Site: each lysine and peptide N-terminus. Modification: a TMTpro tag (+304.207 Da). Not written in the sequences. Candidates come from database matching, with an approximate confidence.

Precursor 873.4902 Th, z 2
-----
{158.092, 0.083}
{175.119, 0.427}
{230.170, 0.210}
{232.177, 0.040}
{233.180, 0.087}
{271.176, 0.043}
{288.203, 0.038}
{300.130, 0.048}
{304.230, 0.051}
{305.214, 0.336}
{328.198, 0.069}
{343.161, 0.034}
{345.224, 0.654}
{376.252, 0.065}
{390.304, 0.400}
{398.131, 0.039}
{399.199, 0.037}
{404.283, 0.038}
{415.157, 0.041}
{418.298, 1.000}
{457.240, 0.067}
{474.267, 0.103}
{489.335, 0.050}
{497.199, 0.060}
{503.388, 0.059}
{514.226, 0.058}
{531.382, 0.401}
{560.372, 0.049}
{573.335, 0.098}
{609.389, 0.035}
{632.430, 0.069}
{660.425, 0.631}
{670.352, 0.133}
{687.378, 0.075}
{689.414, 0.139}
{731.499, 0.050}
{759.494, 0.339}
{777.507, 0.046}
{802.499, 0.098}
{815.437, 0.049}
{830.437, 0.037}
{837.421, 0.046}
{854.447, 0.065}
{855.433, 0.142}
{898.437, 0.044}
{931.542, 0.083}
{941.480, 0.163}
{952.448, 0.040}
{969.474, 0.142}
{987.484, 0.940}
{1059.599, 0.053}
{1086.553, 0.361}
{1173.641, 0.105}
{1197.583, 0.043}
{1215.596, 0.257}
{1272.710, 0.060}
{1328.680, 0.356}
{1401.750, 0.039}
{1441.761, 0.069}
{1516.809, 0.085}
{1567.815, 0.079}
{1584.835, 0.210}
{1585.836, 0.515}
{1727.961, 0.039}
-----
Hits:
1) LIEVN(+0.98)GQNVEGLR | 99%
Modifications: deamidation on N5
Molecular formula: C69[13C]7H129N19[15N]2O25
Monoisotopic mass: 1744.9644 Da
Precursor mass error: +0.8 ppm
Matched intensity: 78%
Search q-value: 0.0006
Protein: Na(+)/H(+) exchange regulatory cofactor NHE-RF2 (Nherf2, Q9JHL1)
Protein positions: 196-208
Peak identities: [(175.119, "y1"), (288.203, "y2"), (345.224, "y3"), (474.267, "y4"), (573.335, "y5"), (687.378, "y6"), (815.437, "y7"), (987.484, "y9"), (1086.553, "y10"), (1215.596, "y11"), (1328.680, "y12"), (418.298, "b1"), (531.382, "b2"), (660.425, "b3"), (759.494, "b4"), (931.542, "b6"), (1059.599, "b7"), (1173.641, "b8"), (1272.710, "b9"), (1401.750, "b10"), (158.092, "y1-NH3"), (271.176, "y2-NH3"), (328.198, "y3-NH3"), (457.240, "y4-NH3"), (670.352, "y6-NH3"), (854.447, "y8-H2O"), (855.433, "y8-NH3"), (969.474, "y9-H2O"), (1197.583, "y11-H2O"), (1441.761, "b11-NH3"), (390.304, "a1"), (503.388, "a2"), (632.430, "a3"), (731.499, "a4"), (300.130, "GQN internal"), (343.161, "NVE internal"), (399.199, "GQNV internal"), (415.157, "N(+0.98)GQN internal"), (305.214, "whole tag")]

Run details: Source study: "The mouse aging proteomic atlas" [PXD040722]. Organism of origin: Mus musculus. Digestion protease: trypsin. The peptides were measured on Orbitrap Fusion Lumos.